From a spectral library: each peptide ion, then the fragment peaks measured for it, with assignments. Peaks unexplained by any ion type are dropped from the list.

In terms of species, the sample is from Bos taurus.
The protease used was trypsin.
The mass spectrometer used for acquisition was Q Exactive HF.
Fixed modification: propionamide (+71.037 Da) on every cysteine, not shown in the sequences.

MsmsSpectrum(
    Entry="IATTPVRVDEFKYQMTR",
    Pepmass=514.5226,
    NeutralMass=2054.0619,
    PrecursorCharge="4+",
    masses=[157.133,175.119,185.128,407.205,487.250,535.264,556.954,590.635,624.323,647.997,696.365,698.326,826.405,834.929,885.444,885.950],
    heights=[33,14,25,13,13,26,36,16,16,17,8,62,15,100,8,13],
    ann=["a2","y1","b2","y3","y7^2+","y4","y13^3+","y14^3+","y15^3+","y16^3+","int(PVRVDE)","y5","y13-NH3^2+","y13^2+","y14^2+","y14^2+ isotope"]
)
Chance of being right: 99%